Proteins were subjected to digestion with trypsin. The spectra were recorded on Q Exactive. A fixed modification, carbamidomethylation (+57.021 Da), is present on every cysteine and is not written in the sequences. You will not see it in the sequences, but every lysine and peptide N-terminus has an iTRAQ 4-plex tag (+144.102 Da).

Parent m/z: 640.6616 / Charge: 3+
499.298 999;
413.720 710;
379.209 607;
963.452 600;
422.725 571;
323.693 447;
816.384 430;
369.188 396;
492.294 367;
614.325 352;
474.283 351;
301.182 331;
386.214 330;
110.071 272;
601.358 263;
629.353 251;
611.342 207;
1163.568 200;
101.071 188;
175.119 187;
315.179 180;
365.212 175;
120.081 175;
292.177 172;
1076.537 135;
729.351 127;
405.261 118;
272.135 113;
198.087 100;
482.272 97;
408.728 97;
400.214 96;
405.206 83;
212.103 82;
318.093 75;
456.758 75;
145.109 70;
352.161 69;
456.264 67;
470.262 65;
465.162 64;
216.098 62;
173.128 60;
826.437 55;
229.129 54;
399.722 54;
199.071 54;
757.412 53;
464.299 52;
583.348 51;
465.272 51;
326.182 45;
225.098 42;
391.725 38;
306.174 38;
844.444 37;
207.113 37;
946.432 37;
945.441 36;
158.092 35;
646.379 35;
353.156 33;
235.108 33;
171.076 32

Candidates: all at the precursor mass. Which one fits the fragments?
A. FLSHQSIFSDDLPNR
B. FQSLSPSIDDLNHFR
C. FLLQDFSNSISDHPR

FLSHQSIFSDDLPNR, candidate A. How many b and y ions match? 18 for A, 2 for B and 3 for C.

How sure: almost certain
Identified fragments: 175.12 [y1], 386.21 [y3], 499.30 [y4], 614.33 [y5], 729.35 [y6], 816.38 [y7], 963.45 [y8], 1076.54 [y9], 1163.57 [y10], 292.18 [b1], 405.26 [b2], 492.29 [b3], 629.35 [b4], 315.18 [b4^2], 757.41 [b5], 379.21 [b5^2], 844.44 [b6], 422.73 [b6^2], 158.09 [y1-NH3], 272.14 [y2-NH3], 369.19 [y3-NH3], 482.27 [y4-NH3], 945.44 [y8-H2O], 946.43 [y8-NH3], 474.28 [b3-H2O], 611.34 [b4-H2O], 306.17 [b4-H2O^2], 826.44 [b6-H2O], 413.72 [b6-H2O^2], 470.26 [b7-H2O^2], 464.30 [a3], 601.36 [a4], 198.09 [int(QS-H2O)], 207.11 [int(FS-CO)], 212.10 [int(PN)], 216.10 [int(QS)], 225.10 [int(SH)], 235.11 [int(FS)], 318.09 [int(SDD)], 353.16 [int(SHQ)], 465.16 [int(FSDD)], 101.07 [imm(Q)], 110.07 [imm(H)], 120.08 [imm(F)], 145.11 [tag ion]